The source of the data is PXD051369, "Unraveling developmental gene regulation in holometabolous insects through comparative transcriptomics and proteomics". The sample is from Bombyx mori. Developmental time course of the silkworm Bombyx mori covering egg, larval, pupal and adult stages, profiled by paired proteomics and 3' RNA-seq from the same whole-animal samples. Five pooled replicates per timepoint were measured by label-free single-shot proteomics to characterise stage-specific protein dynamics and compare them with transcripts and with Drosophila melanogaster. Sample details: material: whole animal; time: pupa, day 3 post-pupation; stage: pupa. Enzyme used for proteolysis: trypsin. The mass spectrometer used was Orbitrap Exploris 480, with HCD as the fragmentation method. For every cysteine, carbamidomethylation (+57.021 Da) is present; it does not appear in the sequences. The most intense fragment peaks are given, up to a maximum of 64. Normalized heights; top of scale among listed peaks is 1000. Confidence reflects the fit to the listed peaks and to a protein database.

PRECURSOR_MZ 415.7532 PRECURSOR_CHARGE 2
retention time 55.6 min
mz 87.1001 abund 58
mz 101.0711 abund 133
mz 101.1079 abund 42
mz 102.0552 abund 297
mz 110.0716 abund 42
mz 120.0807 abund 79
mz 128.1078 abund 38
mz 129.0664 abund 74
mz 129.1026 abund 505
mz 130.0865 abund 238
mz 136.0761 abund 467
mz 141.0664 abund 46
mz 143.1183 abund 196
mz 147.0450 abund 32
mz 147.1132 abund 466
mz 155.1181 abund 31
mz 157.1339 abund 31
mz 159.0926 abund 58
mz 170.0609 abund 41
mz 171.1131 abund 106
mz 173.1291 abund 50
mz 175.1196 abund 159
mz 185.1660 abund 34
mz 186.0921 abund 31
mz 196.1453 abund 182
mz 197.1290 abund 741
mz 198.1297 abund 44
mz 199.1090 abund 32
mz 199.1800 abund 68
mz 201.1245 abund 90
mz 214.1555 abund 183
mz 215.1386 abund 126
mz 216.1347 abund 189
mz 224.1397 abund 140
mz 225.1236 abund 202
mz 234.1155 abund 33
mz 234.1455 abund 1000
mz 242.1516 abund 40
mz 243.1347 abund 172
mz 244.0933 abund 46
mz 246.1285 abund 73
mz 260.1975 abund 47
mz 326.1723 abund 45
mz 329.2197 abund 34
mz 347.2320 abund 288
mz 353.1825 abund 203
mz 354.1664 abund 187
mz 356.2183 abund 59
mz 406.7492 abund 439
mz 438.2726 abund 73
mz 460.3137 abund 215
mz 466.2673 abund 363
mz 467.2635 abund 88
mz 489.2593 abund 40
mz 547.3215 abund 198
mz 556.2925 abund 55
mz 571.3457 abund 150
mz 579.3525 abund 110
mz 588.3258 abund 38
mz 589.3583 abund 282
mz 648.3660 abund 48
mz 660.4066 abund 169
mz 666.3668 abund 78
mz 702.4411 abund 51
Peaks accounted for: 147.1132 = y1 | 234.1455 = y2 | 347.2320 = y3 | 460.3137 = y4 | 589.3583 = y5 | 702.4411 = y6 | 242.1516 = b2 | 129.1026 = y1-18 | 130.0865 = y1-17 | 216.1347 = y2-18 | 329.2197 = y3-18 | 571.3457 = y5-18 | 224.1397 = b2-18 | 225.1236 = b2-17 | 353.1825 = b3-18 | 354.1664 = b3-17 | 466.2673 = b4-18 | 579.3525 = b5-18 | 101.0711 = a1 | 214.1555 = a2 | 406.7492 = precursor-18(2+) | 173.1291 = int IS-28 | 201.1245 = int IS | 215.1386 = int LE-28 | 243.1347 = int LE | 356.2183 = int LEL | 101.1079 = K immonium | 102.0552 = E immonium
Potential peptides:
  QLELISK, 0.99
Mods: none
Elemental formula: C37H67N9O12
Calculated monoisotopic mass: 829.4909 Da
Intensity explained: 63%
Backbone bonds with an ion: 6 of 6
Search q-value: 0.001
Protein match: BRO1 domain-containing protein (A0A8R1WH06)
Residues: 325-331
Protein's organism: Bombyx mori
Precursor neutral mass: 829.492 Da
Residues whose order the peaks leave open: none